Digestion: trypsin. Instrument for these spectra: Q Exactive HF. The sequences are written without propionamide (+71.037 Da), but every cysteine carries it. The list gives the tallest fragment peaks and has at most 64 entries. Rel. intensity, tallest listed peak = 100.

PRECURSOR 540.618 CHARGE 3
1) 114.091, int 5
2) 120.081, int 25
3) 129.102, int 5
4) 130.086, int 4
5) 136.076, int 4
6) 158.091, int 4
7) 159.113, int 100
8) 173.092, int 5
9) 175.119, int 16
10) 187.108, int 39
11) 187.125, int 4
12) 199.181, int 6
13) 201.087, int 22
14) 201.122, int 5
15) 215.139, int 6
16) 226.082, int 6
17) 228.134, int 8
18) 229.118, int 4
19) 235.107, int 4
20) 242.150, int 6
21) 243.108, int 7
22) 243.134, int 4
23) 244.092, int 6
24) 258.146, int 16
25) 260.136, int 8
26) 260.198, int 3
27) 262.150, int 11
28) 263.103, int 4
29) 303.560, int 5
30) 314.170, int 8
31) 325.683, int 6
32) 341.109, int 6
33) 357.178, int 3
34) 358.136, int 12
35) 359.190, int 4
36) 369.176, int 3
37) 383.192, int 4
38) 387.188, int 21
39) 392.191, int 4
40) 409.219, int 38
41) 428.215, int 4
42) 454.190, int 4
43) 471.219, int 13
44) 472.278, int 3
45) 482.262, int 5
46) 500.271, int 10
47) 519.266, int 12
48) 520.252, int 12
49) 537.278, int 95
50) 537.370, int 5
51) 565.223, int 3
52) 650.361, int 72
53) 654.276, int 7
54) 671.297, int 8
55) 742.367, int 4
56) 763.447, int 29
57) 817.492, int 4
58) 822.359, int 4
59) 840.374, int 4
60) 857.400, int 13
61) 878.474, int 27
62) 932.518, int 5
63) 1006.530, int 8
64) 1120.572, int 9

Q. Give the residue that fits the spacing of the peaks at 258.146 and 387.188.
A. The observed gap, 129.042, agrees with the residue mass of glutamate (E), 129.043.

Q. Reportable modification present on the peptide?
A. No reportable modification.

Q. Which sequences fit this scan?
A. SVAEINQDLIQFSR [confident, 99%]

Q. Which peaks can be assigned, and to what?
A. 120.081 imm F, 158.091 y1-17, 159.113 a2, 173.092 internal AE-28, 175.119 y1, 187.108 b2, 201.087 internal AE, 201.122 internal DL-28, 215.139 internal EI-28, 228.134 internal IN, 229.118 internal DL, 235.107 internal FS, 242.150 internal IQ, 243.108 internal NQ, 243.134 internal EI, 244.092 internal QD, 258.146 b3, 260.136 y4-18^2, 262.150 y2, 314.170 internal AEI, 325.683 y5^2, 357.178 internal EIN, 358.136 internal NQD, 359.190 a4, 369.176 b4-18, 387.188 b4, 392.191 y3-17, 409.219 y3, 428.215 internal AEIN, 471.219 internal INQD, 472.278 a5, 482.262 b5-18, 500.271 b5, 519.266 y4-18, 520.252 y4-17, 537.278 y4, 650.361 y5, 742.367 b7, 763.447 y6, 840.374 b8-17, 857.400 b8, 878.474 y7, 1006.530 y8, 1120.572 y9